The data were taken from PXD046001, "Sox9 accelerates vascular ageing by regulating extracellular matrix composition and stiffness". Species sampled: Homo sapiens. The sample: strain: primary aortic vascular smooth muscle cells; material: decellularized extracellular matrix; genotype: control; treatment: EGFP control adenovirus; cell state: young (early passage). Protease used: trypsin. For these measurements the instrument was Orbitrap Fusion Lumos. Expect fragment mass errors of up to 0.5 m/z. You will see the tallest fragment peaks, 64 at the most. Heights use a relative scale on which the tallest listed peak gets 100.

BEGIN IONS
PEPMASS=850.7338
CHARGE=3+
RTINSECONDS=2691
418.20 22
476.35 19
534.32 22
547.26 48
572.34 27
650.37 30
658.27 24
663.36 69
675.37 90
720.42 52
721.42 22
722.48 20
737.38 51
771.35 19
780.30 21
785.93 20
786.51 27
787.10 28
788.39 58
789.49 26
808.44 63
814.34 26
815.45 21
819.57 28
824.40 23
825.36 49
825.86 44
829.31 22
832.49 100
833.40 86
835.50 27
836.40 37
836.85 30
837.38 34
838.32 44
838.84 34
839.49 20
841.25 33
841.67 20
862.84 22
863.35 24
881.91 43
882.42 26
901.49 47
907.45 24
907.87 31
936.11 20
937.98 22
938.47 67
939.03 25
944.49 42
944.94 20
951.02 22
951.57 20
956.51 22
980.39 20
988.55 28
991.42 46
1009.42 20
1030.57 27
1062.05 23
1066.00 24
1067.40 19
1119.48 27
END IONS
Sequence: DFSALESQLQD(+57.02)TQELLQEENR [likely]; alternatively DFSALESQLQDTQE(+57.02)LLQEENR [unlikely]
Fragment annotation (best match): 418.20 y3, 534.32 b5, 547.26 y4, 658.27 y5-NH3, 663.36 b6, 675.37 y5, 771.35 y6-NH3 or y12-H2O(2+), 780.30 y12(2+), 788.39 y6, 789.49 y6+i, 825.36 b14(2+), 836.85 y13(2+), 881.91 b15(2+), 901.49 y7, 938.47 b16(2+), 944.49 y15(2+), 991.42 b9, 1030.57 y8, 1066.00 y17(2+), 1119.48 b10